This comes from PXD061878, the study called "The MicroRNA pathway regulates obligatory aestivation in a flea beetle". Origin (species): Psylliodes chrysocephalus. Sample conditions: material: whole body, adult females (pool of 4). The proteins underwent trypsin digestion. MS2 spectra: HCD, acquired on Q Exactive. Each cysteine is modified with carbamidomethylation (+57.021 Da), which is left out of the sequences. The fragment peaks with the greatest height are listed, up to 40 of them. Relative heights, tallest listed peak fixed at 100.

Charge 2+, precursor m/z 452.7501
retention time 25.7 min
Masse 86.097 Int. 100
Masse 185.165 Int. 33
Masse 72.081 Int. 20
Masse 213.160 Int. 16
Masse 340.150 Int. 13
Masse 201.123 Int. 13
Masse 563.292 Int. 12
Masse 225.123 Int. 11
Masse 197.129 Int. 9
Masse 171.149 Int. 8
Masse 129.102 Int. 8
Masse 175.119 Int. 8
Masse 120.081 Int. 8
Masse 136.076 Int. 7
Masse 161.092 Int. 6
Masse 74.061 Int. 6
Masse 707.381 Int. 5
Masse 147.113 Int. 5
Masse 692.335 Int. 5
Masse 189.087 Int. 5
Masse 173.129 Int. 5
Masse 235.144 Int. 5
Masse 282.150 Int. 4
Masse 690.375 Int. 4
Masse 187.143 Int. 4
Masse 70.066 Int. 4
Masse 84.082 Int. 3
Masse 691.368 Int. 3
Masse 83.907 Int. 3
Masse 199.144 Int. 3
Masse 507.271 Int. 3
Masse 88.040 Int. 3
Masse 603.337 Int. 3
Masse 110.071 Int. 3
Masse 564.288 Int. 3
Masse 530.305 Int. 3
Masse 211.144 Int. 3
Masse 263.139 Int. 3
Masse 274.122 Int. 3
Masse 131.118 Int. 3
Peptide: TSLDVIEK - 0.85
Calculated mass: 903.4913 Da; Precursor mass error: -6.3 ppm; Intensity explained: 43%; Cleavages seen: 3 of 7; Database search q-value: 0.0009; Protein: carnitine O-palmitoyltransferase (PSYICH_LOCUS13788, A0A9P0D6D5); Location: 404-411; Order not fixed by the main ion series: T1-S2, D4-E7
Ion assignments: 72.08 = immonium V, 74.06 = a1+, 84.08 = immonium K-NH3, 86.10 = immonium L/I, 88.04 = immonium D, 129.10 = y1-H2O+, 147.11 = y1+, 161.09 = a2+, 189.09 = b2+, 603.34 = y5+